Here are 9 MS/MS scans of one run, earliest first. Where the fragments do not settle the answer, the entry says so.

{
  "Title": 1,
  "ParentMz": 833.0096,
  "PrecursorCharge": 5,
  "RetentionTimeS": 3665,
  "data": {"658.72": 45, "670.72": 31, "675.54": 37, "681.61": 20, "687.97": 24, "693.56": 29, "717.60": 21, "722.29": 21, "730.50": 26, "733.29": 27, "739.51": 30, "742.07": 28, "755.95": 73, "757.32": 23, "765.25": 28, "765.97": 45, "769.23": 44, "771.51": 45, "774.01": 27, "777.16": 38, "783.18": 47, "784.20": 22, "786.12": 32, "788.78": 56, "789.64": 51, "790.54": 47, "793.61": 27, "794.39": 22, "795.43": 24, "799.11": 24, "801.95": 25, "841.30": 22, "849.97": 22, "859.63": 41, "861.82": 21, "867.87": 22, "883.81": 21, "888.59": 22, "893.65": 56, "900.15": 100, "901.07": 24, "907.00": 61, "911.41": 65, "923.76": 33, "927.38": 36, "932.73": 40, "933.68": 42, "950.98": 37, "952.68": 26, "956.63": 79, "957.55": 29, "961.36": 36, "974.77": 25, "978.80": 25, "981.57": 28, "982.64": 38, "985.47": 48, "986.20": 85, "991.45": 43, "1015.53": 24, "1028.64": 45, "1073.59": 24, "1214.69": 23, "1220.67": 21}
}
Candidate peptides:
- [Acetyl]-SAEQEKKTQGTTKEEQKSSFASEDVASKQTEEAKAVFG - probable
Chemical formula: C175H282N48O69; Bonds covered: 1 of 37; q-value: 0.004; Protein match: Ran-specific GTPase-activating protein 1 (sbp1, Q09717); Organism: Schizosaccharomyces pombe; Observed mass: 4160.012 Da
Peaks accounted for: b(15) 2+ = 859.63

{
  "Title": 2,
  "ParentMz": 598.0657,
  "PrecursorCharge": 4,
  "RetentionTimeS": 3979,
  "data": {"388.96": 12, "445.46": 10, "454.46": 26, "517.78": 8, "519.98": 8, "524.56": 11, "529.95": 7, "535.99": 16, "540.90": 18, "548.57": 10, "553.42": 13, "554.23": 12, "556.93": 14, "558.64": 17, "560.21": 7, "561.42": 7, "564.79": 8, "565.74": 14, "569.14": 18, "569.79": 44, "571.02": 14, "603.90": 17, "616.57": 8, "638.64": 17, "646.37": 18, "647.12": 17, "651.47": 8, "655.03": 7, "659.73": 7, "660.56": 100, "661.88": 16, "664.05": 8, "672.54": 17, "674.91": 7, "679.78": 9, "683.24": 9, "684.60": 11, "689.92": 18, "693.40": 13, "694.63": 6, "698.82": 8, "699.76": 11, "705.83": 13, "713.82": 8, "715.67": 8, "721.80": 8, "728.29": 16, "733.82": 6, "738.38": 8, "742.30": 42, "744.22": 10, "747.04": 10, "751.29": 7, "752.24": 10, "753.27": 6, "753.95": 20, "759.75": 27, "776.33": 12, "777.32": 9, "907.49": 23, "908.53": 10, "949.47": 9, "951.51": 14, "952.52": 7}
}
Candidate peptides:
- DRMVRGAYVGTLYPGRKSSYI - probable
Chemical formula: C106H169N31O30S; Bonds covered: 5 of 20; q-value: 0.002; Protein match: Probable GTP cyclohydrolase-2 (rib1, Q9P7M9); Organism: Schizosaccharomyces pombe; Observed mass: 2388.234 Da
Peaks accounted for: b(12) 2+ = 660.56, b(13) 2+ = 742.30, y(8) = 907.49, b(11) 2+ = 603.90, b(10) 2+ = 553.42, y(8) isotope = 908.53, b(8) = 949.47

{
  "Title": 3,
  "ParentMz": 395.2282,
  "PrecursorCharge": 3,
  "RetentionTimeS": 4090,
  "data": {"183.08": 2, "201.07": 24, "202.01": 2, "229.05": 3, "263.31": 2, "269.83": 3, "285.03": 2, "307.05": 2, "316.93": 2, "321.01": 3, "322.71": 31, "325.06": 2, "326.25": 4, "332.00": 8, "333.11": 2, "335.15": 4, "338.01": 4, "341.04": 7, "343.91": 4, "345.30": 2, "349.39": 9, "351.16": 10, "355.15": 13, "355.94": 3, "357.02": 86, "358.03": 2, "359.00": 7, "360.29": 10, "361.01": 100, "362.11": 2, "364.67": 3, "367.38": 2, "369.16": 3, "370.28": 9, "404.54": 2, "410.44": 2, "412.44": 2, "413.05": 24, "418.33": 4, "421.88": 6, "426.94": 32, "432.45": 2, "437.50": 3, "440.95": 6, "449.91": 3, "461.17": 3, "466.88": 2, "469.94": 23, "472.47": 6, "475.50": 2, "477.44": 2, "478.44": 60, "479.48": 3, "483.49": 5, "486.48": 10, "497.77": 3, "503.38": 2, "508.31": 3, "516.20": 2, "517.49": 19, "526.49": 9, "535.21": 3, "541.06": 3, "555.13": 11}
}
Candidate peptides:
- DLLRGIRFHG - secure
Chemical formula: C53H86N18O13; Bonds covered: 5 of 9; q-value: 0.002; Protein match: Nucleolar protein 56 (nop56, O94514); Organism: Schizosaccharomyces pombe; Observed mass: 1182.663 Da
Peaks accounted for: y(9) 3+ = 357.02, y(8) 2+ = 478.44, a(2) = 201.07, b(7) 2+ = 413.05, b(9) 2+ or b(5) = 555.13, b(8) 2+ = 486.48, y(3) = 360.29, b(9) 3+ = 370.28, b(2) = 229.05

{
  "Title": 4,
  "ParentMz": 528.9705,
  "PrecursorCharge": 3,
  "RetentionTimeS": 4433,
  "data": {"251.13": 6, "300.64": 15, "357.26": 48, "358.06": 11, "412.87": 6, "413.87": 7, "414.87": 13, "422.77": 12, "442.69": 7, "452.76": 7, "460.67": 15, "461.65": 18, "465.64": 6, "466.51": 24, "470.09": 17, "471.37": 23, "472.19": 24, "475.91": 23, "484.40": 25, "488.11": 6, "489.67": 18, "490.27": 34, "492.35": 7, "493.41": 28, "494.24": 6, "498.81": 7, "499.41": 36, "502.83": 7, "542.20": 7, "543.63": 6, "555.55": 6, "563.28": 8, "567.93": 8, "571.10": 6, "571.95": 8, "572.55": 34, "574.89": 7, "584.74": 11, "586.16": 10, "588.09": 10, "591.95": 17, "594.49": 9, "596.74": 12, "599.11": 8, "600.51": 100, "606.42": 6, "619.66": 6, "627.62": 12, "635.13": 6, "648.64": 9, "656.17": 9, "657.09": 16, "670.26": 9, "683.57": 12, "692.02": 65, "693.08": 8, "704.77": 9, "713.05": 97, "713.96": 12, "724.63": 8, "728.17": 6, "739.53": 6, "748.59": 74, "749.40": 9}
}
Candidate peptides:
- DAVKKAEKIAQELAA - probable
Chemical formula: C69H121N19O23; Bonds covered: 5 of 14; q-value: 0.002; Protein match: ATP synthase subunit beta, mitochondrial (atp2, P22068); Organism: Schizosaccharomyces pombe; Observed mass: 1583.890 Da
Peaks accounted for: b(13) 2+ = 713.05, b(14) 2+ = 748.59, b(14) 3+ = 499.41, b(11) 2+ = 591.95, b(5) = 542.20, b(9) 2+ = 492.35

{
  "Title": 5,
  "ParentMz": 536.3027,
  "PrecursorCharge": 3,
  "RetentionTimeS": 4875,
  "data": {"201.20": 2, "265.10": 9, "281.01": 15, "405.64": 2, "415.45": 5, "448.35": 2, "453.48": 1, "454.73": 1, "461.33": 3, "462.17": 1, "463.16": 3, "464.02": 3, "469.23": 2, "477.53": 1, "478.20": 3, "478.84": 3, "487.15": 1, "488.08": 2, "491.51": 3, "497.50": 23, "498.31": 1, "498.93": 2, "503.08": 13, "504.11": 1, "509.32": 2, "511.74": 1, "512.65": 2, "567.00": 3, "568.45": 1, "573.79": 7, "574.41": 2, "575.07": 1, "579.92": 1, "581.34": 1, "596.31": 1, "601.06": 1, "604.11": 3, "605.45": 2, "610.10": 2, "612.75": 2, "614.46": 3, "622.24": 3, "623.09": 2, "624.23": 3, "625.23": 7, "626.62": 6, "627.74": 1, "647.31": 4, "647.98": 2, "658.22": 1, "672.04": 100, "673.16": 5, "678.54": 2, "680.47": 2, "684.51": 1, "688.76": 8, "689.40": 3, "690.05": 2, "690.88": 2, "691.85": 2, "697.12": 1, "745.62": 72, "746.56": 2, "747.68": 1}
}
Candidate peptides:
- DKRAKFESALPVFV - secure
Chemical formula: C75H119N19O20; Bonds covered: 4 of 13; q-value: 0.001; Protein match: Farnesyl pyrophosphate synthase (fps1, O14230); Organism: Schizosaccharomyces pombe; Observed mass: 1605.886 Da
Peaks accounted for: b(12) 2+ = 672.04, b(13) 2+ = 745.62, b(13) 3+ = 497.50, y(2) = 265.10, b(10) 2+ = 573.79, y(4) = 461.33, y(5) = 574.41

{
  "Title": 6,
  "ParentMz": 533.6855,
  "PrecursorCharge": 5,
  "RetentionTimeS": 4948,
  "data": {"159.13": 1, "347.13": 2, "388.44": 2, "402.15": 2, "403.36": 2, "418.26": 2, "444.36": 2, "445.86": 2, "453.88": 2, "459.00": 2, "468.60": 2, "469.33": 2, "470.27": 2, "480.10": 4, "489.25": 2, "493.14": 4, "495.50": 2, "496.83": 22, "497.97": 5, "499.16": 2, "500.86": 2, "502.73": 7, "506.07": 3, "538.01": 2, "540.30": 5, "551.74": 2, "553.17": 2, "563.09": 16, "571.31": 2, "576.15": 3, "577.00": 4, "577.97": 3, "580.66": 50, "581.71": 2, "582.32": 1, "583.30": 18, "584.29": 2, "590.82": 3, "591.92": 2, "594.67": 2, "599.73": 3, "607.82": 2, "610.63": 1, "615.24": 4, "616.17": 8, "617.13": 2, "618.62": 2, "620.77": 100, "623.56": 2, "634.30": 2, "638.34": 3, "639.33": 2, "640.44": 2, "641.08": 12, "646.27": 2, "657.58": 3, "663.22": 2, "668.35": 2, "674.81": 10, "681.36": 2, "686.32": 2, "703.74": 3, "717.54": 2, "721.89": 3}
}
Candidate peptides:
- DAC[Carbamidomethyl]AVKC[Carbamidomethyl]IELVNKYLKRAVDNGK - probable
Chemical formula: C114H194N34O35S2; Bonds covered: 5 of 22; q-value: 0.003; Protein match: Alcohol dehydrogenase 4 (adh4, Q09669); Organism: Schizosaccharomyces pombe; Observed mass: 2663.391 Da
Peaks accounted for: y(16) 3+ = 620.77, b(10) 2+ = 580.66, y(15) 3+ = 583.30, b(3) = 347.13, b(4) = 418.26

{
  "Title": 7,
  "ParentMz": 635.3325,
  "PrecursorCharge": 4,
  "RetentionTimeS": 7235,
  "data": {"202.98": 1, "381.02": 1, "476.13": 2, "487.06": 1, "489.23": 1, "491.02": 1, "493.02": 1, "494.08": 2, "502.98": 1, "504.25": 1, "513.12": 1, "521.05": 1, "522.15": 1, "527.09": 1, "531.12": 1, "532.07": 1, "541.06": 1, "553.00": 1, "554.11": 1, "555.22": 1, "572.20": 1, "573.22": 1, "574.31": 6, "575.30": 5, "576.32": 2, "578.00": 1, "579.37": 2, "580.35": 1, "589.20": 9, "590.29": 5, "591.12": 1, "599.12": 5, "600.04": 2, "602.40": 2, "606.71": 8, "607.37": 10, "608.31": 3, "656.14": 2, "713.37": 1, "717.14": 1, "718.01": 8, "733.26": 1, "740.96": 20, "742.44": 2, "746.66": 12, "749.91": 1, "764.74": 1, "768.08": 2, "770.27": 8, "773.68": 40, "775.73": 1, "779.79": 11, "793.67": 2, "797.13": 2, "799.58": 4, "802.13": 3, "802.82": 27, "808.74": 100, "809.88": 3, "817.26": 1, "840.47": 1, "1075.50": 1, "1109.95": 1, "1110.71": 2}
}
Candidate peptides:
- DNFLKGIKLFC[Carbamidomethyl]TYVHELASVSP - uncertain
- MARQSAYTTVHTLDKINFLKNS - outside chance
Another sequence also explains some of the peaks.
Observed mass: 2537.301 Da
Peaks accounted for for the first candidate: y(21) 3+ or b(21) 3+ = 808.74, b(20)-H2O 3+ = 773.68, b(19) 3+ or y(13)-H2O 2+ = 746.66, b(20) 3+ = 779.79, b(15)-H2O 3+ or b(15)-NH3 3+ = 607.37, b(10) 2+ = 589.20

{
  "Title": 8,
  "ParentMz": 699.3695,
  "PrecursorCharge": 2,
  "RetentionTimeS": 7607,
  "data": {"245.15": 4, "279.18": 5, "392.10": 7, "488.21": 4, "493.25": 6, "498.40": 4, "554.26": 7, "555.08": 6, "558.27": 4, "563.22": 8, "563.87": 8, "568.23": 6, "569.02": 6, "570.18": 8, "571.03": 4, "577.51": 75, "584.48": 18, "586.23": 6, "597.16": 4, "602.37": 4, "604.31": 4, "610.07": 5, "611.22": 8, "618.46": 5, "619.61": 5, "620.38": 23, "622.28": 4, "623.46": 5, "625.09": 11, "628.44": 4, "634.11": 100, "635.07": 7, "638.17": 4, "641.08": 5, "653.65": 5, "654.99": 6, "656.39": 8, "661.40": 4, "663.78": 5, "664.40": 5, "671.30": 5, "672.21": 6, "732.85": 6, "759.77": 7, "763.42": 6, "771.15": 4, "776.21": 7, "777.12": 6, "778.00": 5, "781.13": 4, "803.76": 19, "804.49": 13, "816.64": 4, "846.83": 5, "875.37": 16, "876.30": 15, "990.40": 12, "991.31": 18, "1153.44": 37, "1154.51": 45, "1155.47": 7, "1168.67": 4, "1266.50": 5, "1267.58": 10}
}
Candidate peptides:
- DLIRDYVDYLL - probable
Chemical formula: C65H100N14O20; Bonds covered: 6 of 10; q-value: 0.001; Protein match: Endocytosis protein end4 (end4, Q9P6L5); Organism: Schizosaccharomyces pombe; Observed mass: 1396.724 Da
Peaks accounted for: b(10) 2+ = 634.11, b(9) 2+ = 577.51, b(9) = 1153.44, b(7) = 875.37, b(8) = 990.40, b(6) = 776.21, b(10) = 1266.50, y(5)-H2O = 604.31, y(2) = 245.15, y(5) = 622.28, b(4) = 498.40

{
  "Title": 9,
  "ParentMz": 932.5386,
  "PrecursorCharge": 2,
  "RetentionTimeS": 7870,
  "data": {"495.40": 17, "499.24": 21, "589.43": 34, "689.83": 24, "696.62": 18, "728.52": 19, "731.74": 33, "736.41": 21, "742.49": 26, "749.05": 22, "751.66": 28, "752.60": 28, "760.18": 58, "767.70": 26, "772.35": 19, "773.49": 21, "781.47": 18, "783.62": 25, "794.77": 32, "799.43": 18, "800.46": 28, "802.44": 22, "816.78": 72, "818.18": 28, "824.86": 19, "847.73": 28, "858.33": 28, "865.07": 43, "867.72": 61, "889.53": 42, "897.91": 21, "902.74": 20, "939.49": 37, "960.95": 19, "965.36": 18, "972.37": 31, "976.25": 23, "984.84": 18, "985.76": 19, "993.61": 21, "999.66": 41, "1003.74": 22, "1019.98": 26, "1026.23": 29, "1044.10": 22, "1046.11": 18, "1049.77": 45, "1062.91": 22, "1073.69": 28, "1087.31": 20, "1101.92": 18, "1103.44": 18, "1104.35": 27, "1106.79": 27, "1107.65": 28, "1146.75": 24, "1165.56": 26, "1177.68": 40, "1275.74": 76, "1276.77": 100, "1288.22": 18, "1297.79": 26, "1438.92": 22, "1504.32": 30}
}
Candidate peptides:
- QHPLRGLFLRHYLLT - outside chance
Observed mass: 1863.063 Da
Peaks accounted for: b(13) 2+ = 816.78, b(12) 2+ = 760.18, y(6) or b(7) = 802.44

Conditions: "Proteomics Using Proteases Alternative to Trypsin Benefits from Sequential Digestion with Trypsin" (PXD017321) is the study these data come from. The sample was obtained from Schizosaccharomyces pombe OY26. Recorded for this sample: strain: oy26; material: whole cell lysate; extract: in-gel digest with AspN. Peptides were produced with Asp-N as the protease. The peptide ions were fragmented by CID; the mass spectrometer was LTQ Orbitrap Elite. Fragment tolerance: 0.5 m/z.